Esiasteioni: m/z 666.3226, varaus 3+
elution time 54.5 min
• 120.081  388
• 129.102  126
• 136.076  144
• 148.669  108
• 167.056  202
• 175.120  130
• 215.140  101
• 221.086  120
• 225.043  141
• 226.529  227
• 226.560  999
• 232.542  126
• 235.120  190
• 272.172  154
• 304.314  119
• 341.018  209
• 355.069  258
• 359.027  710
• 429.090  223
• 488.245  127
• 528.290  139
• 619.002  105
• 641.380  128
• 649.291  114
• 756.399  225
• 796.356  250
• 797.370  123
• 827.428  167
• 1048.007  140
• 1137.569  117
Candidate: HPADDIFINM(ox)ADIQQPR
Estimated probability: 0.99
Modified residues: oxidation on M10 | Formula: C86H133N25O28S | Precursor error: -0.6 ppm | Share of listed intensity explained: 30% | Backbone bonds with an ion: 9 of 16 | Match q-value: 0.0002 | Protein: ATP citrate synthase (FOMPIDRAFT_1136654, S8F2S2) | Order not shown by the fragments: H1-P2, A3-I6, I8-M10
Matched peaks:
• 120.081  388 imm. F
• 129.102  126 ?
• 136.076  144 ?
• 148.669  108 ?
• 167.056  202 ?
• 175.120  130 y1
• 215.140  101 ?
• 221.086  120 ?
• 225.043  141 ?
• 226.529  227 ?
• 226.560  999 ?
• 232.542  126 ?
• 235.120  190 b2
• 272.172  154 y2
• 304.314  119 ?
• 341.018  209 ?
• 355.069  258 ?
• 359.027  710 ?
• 429.090  223 ?
• 488.245  127 ?
• 528.290  139 y4
• 619.002  105 ?
• 641.380  128 y5
• 649.291  114 b6
• 756.399  225 y6
• 796.356  250 b7
• 797.370  123 ?
• 827.428  167 y7
• 1048.007  140 ?
• 1137.569  117 ?

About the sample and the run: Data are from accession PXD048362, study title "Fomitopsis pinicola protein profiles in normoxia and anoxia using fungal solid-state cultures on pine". Organism: Fomitopsis pinicola. The protein sample was treated with trypsin for digestion. Spectra were acquired on Orbitrap Exploris 480.